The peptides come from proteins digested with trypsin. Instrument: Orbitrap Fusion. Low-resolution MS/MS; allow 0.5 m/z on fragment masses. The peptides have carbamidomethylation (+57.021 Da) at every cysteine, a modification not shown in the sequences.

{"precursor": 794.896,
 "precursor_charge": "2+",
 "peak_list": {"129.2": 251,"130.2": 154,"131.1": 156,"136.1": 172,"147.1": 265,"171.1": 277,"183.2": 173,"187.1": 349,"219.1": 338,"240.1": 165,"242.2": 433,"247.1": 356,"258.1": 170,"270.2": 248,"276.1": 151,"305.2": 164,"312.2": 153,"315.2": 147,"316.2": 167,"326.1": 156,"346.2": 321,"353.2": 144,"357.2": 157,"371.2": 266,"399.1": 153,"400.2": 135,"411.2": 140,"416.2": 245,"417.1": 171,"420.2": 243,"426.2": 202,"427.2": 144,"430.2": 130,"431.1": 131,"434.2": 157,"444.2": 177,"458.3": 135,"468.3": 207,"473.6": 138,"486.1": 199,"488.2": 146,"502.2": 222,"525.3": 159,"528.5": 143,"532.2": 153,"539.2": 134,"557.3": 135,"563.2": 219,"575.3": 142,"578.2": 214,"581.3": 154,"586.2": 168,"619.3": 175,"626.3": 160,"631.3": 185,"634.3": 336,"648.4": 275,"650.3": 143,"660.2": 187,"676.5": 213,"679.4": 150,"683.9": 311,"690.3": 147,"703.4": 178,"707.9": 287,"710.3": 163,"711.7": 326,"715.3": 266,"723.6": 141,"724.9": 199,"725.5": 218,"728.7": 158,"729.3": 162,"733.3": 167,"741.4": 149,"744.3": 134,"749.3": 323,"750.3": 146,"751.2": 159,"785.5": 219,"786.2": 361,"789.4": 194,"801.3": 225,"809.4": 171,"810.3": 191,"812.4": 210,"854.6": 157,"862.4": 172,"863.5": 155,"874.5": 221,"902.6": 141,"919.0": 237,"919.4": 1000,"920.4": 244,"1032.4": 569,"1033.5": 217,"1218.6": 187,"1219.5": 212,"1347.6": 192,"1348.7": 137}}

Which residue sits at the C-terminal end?
Lysine [K].

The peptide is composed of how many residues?
Residue count: 14.

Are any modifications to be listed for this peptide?
The answer is no.

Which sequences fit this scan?
#1 IQEWLGLDAEESAK (99%)

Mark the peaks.
147.1 [y1]; 305.2 [y3]; 434.2 [y4]; 563.2 [y5]; 634.3 [y6]; 749.3 [y7]; 862.4 [y8]; 919.4 [y9]; 1032.4 [y10]; 1218.6 [y11]; 1347.6 [y12]; 242.2 [b2]; 371.2 [b3]; 557.3 [b4]; 416.2 [y4-H2O]; 353.2 [b3-H2O]; 539.2 [b4-H2O]; 710.3 [b6-NH3]; 786.2 [parent-H2O^2]; 750.3 [y7 iso1]; 920.4 [y9 iso1]; 1033.5 [y10 iso1]; 1348.7 [y12 iso1]

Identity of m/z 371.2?
At m/z 371.2: b3, corresponding to the first 3 residues (IQE), charge 1+.

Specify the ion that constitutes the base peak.
m/z: 919.4 | Ion: y9 | Description: the last 9 residues (GLDAEESAK), charge 1+

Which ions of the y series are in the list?
y1, y3, y4, y5, y6, y7, y8, y9, y10, y11 and y12.